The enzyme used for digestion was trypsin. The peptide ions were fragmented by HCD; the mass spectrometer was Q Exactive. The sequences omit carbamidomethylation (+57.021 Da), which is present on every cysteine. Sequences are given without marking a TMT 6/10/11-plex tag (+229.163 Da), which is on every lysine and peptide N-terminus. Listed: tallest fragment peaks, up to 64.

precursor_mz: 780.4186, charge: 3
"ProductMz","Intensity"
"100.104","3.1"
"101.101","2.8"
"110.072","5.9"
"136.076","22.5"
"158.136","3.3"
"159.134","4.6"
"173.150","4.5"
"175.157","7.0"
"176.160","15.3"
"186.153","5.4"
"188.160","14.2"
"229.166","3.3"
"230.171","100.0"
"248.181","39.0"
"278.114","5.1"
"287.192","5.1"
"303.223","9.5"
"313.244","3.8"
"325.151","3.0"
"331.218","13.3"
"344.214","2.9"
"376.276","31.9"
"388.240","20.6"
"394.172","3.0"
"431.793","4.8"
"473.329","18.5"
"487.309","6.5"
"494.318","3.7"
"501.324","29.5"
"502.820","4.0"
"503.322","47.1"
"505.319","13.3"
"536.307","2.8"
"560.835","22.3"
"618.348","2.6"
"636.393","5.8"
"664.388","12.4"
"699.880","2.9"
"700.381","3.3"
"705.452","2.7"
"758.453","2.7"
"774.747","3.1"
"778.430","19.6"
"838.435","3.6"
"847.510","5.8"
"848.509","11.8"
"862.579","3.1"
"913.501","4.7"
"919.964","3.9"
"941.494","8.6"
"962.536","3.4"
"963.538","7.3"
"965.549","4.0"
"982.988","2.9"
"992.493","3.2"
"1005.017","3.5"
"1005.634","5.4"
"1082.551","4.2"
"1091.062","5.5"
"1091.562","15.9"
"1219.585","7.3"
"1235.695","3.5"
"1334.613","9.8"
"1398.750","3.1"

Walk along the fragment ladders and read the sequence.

Precursor (3+) at m/z 780.4186: neutral mass 2338.234 Da.

The y series is read from the C-terminus and starts from water plus a proton (19.018):
y1 376.276: +357.258 = K(+229.16)
y2 505.319: +129.043 = E
y3 862.579: +357.260 = K(+229.16)
y4 1005.634: +143.055 = E(+14.02)
y6 1235.695: +230.061 = a mass that would fit D + D
y7 1398.750: +163.055 = Y
MH+ exceeds the last y ion by 940.49, corresponding to a gap of unknown composition

b series, read from the N-terminus, beginning at a proton (1.007):
b1 331.218: +330.211 = T with the terminal +229.16
b2 388.240: +57.022 = G
b3 501.324: +113.084 = L/I
b4 664.388: +163.064 = Y
b5 778.430: +114.042 = N
b6 941.494: +163.064 = Y
b8 1219.585: +278.091 = tentatively D + Y, or F + M, or M + M(+15.99), order unknown
b9 1334.613: +115.028 = D

The complement of y 1235.695 lies 115.03 from b 1219.585: D

The matching peptide is TGLYNYYDDE(me)KEK; 2338.230 Da is its calculated mass. Caveat: nothing in these steps tells L from I.

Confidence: probable
Explained peaks: 136.08 (imm(Y)), 230.17 (whole tag), 278.11 (int. YN), 303.22 (a1), 331.22 (b1), 376.28 (y1), 388.24 (b2), 431.79 (y3 2+), 473.33 (a3), 487.31 (y2-H2O), 494.32 (y4-H2O 2+), 501.32 (b3), 503.32 (y4 2+), 505.32 (y2), 560.84 (y5 2+), 618.35 (y6 2+), 636.39 (a4), 664.39 (b4), 699.88 (y7 2+), 700.38 (y7 2+ M+1), 774.75 (precursor-NH3 3+), 778.43 (b5), 838.44 (y9 2+), 862.58 (y3), 913.50 (a6), 919.96 (y10 2+), 941.49 (b6), 1005.02 (y12 2+), 1005.63 (y4), 1219.59 (b8), 1235.70 (y6), 1334.61 (b9), 1398.75 (y7)